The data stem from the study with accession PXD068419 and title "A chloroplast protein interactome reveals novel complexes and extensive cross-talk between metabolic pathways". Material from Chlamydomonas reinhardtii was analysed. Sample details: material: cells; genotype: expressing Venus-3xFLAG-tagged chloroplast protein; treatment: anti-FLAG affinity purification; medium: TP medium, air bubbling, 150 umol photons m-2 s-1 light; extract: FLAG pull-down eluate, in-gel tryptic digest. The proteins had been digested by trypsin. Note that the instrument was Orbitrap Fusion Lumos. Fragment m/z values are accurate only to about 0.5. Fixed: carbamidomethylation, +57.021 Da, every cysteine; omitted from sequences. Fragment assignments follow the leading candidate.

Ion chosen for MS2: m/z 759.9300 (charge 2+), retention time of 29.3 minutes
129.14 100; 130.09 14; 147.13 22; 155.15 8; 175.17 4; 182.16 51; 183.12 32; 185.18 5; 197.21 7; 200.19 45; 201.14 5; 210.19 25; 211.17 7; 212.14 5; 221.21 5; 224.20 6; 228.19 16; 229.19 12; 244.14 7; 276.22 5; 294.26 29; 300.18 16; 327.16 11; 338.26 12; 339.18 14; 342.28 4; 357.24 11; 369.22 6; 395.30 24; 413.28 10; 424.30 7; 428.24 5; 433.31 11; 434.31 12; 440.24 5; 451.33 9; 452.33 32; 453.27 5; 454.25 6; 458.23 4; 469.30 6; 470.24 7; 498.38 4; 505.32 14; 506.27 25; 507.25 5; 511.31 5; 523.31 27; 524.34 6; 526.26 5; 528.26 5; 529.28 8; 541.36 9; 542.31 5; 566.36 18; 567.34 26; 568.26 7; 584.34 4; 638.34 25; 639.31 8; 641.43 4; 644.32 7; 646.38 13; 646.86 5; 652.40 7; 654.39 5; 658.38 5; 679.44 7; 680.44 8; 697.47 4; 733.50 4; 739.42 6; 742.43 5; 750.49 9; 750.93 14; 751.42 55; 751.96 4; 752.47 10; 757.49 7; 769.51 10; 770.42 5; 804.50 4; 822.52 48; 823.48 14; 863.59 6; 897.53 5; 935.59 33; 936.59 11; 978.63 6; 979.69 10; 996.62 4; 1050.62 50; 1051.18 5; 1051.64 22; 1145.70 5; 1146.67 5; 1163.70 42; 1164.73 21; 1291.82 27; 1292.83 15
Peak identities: 147.13 (y1 +K), 294.26 (y2 +F), 395.30 (y3 +T), 523.31 (y4 +Q), 638.34 (y5 +D), 751.42 (y6 +L), 822.52 (y7 +A), 935.59 (y8 +I), 1050.62 (y9 +D), 1163.70 (y10 +L), 1291.82 (y11 +K), 646.38 (y11^2+), 228.19 (b2 +QV), 469.30 (b4 +KL), 584.34 (b5 +D), 697.47 (b6 +I), 996.62 (b9 +ALD), 129.14 (y1-H2O), 276.22 (y2-H2O), 505.32 (y4-H2O), 506.27 (y4-NH3), 733.50 (y6-H2O), 804.50 (y7-H2O), 1145.70 (y10-H2O), 210.19 (b2-H2O), 338.26 (b3-H2O), 339.18 (b3-NH3), 451.33 (b4-H2O), 452.33 (b4-NH3), 566.36 (b5-H2O), 567.34 (b5-NH3), 679.44 (b6-H2O), 680.44 (b6-NH3), 750.49 (b7-H2O), 863.59 (b8-H2O), 978.63 (b9-H2O), 979.69 (b9-NH3), 200.19 (a2), 750.93 (precursor-H2O^2+), 453.27 (b4-NH3 M+1), 507.25 (y4-NH3 M+1), 524.34 (y4 M+1), 568.26 (b5-NH3 M+1), 639.31 (y5 M+1), 823.48 (y7 M+1), 936.59 (y8 M+1), 1164.73 (y10 M+1), 1292.83 (y11 M+1)
Possible identities: {"QVKLDIALDQTFK": 0.99}
PTMs: none
Calculated mass: 1517.8453 Da
Error: +0.1 ppm
Matched intensity: 68%
Bonds covered: 11 of 12
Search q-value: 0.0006
Protein: Nucleoplasmin-like domain-containing protein (CHLRE_12g551050v5, A0A2K3D658)
Residues: 68-80
Precursor neutral mass: 1517.845 Da